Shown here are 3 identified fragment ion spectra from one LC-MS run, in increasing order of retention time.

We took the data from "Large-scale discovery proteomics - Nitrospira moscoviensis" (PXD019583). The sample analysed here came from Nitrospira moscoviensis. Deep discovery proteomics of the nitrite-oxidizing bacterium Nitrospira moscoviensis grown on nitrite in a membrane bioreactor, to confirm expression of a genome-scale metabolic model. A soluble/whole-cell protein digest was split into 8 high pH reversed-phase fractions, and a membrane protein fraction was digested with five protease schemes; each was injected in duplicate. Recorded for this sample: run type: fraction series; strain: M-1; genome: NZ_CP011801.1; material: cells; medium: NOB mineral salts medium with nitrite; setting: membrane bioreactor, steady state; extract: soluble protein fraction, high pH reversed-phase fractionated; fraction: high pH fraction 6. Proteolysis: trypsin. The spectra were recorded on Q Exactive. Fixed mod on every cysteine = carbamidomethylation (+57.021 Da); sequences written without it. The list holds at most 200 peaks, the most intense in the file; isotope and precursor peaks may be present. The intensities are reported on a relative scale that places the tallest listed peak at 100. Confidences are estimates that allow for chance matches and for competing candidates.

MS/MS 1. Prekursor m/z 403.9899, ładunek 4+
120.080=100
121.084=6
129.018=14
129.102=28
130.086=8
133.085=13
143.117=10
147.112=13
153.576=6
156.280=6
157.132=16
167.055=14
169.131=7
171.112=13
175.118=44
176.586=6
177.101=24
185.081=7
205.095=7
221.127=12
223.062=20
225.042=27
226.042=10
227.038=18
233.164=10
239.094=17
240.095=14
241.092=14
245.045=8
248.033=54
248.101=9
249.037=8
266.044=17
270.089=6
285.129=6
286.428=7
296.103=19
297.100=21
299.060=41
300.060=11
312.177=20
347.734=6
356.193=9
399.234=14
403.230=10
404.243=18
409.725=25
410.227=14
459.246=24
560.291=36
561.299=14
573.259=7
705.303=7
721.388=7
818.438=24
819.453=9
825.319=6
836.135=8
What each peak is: 147.112 = y1, 721.388 = y6, 818.438 = y7, 409.725 = y7++, 399.234 = b5, 129.102 = y1-H2O, 130.086 = y1-NH3, 120.080 = b3-H2O++, 410.227 = y7++ iso1
Matches:
1. AKGAAIVALPMKDTVK | 0.90

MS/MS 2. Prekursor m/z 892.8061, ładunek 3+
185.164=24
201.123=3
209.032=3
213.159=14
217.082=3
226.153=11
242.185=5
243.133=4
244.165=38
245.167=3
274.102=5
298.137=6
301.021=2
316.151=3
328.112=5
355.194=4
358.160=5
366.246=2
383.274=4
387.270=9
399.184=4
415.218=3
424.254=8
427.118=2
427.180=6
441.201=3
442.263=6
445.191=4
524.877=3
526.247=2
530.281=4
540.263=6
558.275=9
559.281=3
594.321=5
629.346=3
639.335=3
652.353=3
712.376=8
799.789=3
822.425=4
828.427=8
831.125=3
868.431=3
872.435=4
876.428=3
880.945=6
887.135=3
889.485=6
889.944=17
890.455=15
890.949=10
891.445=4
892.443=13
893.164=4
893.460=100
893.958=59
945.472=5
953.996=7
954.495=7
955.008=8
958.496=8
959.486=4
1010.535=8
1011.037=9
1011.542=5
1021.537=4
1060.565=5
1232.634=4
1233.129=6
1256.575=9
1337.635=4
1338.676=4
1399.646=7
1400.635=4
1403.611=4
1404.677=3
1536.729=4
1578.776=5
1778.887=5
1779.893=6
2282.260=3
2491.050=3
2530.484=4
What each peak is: 244.165 = y2, 442.263 = y4, 712.376 = y12++, 1778.887 = y15, 889.944 = y15++, 953.996 = y16++, 1010.535 = y17++, 1232.634 = y21++, 213.159 = b2, 558.275 = b5, 226.153 = y2-H2O, 424.254 = y4-H2O, 880.945 = y15-H2O++, 945.472 = y16-NH3++, 540.263 = b5-H2O, 639.335 = b6-H2O, 185.164 = a2, 530.281 = a5, 887.135 = prec-NH3+++, 201.123 = internal-TV, 217.082 = internal-DT, 242.185 = internal-LK, 243.133 = internal-LE, 298.137 = internal-DTV-H2O, 316.151 = internal-DTV, 355.194 = internal-KPE, 358.160 = internal-LED, 445.191 = internal-EDTV, 245.167 = y2 iso1, 559.281 = b5 iso1, 954.495 = y16++ iso1, 1011.037 = y17++ iso1, 1011.542 = y17++ iso2, 1233.129 = y21++ iso1, 1779.893 = y15 iso1
Matches:
1. VLEDTVLKPEETRVETFTFPTPK | 0.90

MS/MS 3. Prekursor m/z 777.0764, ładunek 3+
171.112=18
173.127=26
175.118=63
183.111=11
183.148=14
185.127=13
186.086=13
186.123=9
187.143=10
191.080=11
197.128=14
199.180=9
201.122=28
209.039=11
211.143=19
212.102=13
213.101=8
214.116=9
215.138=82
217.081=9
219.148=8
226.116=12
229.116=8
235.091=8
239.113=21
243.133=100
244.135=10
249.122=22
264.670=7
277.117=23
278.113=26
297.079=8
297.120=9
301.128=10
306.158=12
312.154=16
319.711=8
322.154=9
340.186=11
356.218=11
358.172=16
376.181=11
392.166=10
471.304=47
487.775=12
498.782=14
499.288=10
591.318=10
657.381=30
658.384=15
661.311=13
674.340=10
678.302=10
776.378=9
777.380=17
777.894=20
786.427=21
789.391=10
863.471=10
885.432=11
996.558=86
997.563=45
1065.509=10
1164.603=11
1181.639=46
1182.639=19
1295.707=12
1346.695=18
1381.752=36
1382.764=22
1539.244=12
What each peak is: 175.118 = y1, 471.304 = y4, 657.381 = y5, 786.427 = y6, 996.558 = y8, 498.782 = y8++, 1181.639 = y10, 591.318 = y10++, 1381.752 = y12, 243.133 = b2, 356.218 = b3, 1164.603 = y10-NH3, 215.138 = a2, 171.112 = internal-IG, 173.127 = internal-LS-CO, 183.111 = internal-LS-H2O, 183.148 = internal-PL-CO, 186.086 = internal-GQ, 186.123 = internal-NV-CO, 201.122 = internal-LS, 211.143 = internal-PL, 214.116 = internal-NV, 217.081 = internal-SE, 226.116 = internal-QP, 278.113 = internal-YN, 340.186 = internal-PLE, 244.135 = b2 iso1, 499.288 = y8++ iso1, 658.384 = y5 iso1, 997.563 = y8 iso1, 1182.639 = y10 iso1, 1382.764 = y12 iso1
Matches:
1. LELSEYNVSIGQPLEWPAKR | 0.90